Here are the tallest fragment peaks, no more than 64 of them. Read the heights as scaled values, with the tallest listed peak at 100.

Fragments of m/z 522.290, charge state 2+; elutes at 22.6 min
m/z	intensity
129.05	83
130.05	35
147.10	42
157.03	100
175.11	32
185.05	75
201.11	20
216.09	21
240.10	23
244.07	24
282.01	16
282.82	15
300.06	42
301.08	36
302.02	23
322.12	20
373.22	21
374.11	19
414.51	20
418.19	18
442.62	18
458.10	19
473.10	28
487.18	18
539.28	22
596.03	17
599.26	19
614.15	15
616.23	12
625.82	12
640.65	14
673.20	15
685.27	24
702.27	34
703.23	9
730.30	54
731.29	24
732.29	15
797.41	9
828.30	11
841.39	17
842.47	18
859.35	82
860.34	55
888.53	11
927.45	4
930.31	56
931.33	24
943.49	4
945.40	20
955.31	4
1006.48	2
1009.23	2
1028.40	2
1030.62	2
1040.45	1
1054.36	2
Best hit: LAEGGEQLVK (0.99)
Modified residues: none | Protein match: Sterol carrier protein 2 (scp2.L, Q640H2) | Location: 433-442 | Organism: Xenopus laevis | Order not shown by the fragments: L8-V9
Assigned peaks:
129.05	83	y(1)-H2O
130.05	35	none
147.10	42	y(1)
157.03	100	a(2)
175.11	32	none
185.05	75	b(2)
201.11	20	none
216.09	21	none
240.10	23	none
244.07	24	none
282.01	16	none
282.82	15	none
300.06	42	none
301.08	36	none
302.02	23	none
322.12	20	none
373.22	21	none
374.11	19	none
414.51	20	none
418.19	18	none
442.62	18	none
458.10	19	none
473.10	28	none
487.18	18	y(4)
539.28	22	none
596.03	17	none
599.26	19	y(5)-NH3
614.15	15	none
616.23	12	y(5)
625.82	12	none
640.65	14	none
673.20	15	y(6)
685.27	24	b(7)
702.27	34	none
703.23	9	none
730.30	54	y(7)
731.29	24	y(7) iso1
732.29	15	none
797.41	9	none
828.30	11	none
841.39	17	y(8)-H2O
842.47	18	none
859.35	82	y(8)
860.34	55	y(8) iso1
888.53	11	none
927.45	4	none
930.31	56	y(9)
931.33	24	y(9) iso1
943.49	4	none
945.40	20	none
955.31	4	none
1006.48	2	none
1009.23	2	none
1028.40	2	none
1030.62	2	none
1040.45	1	none
1054.36	2	none

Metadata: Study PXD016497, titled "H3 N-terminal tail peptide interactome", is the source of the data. Taxon: Xenopus laevis. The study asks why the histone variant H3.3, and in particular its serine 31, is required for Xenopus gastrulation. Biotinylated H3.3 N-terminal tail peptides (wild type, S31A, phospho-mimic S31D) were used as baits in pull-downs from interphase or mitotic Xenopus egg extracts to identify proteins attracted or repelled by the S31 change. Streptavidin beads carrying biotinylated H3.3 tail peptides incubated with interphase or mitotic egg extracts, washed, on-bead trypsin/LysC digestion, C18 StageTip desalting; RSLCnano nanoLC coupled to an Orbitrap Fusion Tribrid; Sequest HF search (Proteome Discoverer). The sample: material: egg extract; extract: biotinylated H3.3 N-terminal tail peptide pull-down, streptavidin beads. Protein digestion was performed with trypsin. Precursor fragmentation: HCD. MS2 resolution: low (0.5 m/z tolerance).